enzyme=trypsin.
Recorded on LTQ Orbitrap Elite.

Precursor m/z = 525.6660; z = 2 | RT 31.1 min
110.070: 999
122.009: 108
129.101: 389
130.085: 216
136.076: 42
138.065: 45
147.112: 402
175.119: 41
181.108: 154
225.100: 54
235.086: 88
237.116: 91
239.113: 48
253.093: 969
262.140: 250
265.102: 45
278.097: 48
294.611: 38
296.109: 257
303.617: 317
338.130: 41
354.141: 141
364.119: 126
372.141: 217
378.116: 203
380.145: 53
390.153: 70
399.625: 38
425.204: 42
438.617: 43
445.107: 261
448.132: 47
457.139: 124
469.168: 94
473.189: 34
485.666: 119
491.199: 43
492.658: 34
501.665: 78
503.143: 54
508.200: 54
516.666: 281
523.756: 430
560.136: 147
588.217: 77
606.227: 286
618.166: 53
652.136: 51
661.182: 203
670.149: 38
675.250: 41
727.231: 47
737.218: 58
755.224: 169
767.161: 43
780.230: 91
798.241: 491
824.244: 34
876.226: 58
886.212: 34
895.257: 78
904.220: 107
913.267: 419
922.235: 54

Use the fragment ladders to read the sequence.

The precursor at m/z 525.6660 with charge 2+ has a neutral mass of 1049.317 Da.

y-ion ladder, read starting at the C-terminus, from H2O plus a proton (19.018):
y1 147.112: +128.094 = K
y2 296.109: +148.997 = C(+45.99)
y3 445.107: +148.998 = C(+45.99)
y4 560.136: +115.029 = D
y5 661.182: +101.046 = T
y6 798.241: +137.059 = H
y7 913.267: +115.026 = D
Subtract the last y ion from the whole peptide (MH+): 137.06 = H

From the N-terminus, the b series, with one proton (1.007) as its origin:
b2 253.093: +252.086 = a gap (could be D + H, in either order)
b3 390.153: +137.060 = H
b4 491.199: +101.046 = T
b5 606.227: +115.028 = D
b6 755.224: +148.997 = C(+45.99)
b7 904.220: +148.996 = C(+45.99)
Interval from the last b ion to the full peptide (MH+ less H2O): 128.09 = K

The peptide that matches is HDHTDC[+45.9877]C[+45.9877]K, with a calculated mass of 1049.319 Da.

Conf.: near certain, 99%
Ion assignments: imm H at 110.07; y_1-H2O at 129.10; y_1-NH3 at 130.09; y_1 at 147.11; a_2 at 225.10; int(HT) at 239.11; b_2 at 253.09; y_2-H2O at 278.10; b_5-H2O(2+) at 294.61; y_2 at 296.11; b_5(2+) at 303.62; int(DHT) at 354.14; b_3-H2O at 372.14; b_6(2+) at 378.12; b_3 at 390.15; y_6(2+) at 399.63; y_3 at 445.11; y_7-H2O(2+) at 448.13; y_7(2+) at 457.14; int(DHTD) at 469.17; b_4-H2O at 473.19; b_4 at 491.20; parent-H2O(2+) at 516.67; y_4 at 560.14; b_5-H2O at 588.22; b_5 at 606.23; y_5 at 661.18; a_6 at 727.23; b_6-H2O at 737.22; b_6 at 755.22; y_6-H2O at 780.23; y_6 at 798.24; a_7 at 876.23; b_7-H2O at 886.21; y_7-H2O at 895.26; b_7 at 904.22; y_7 at 913.27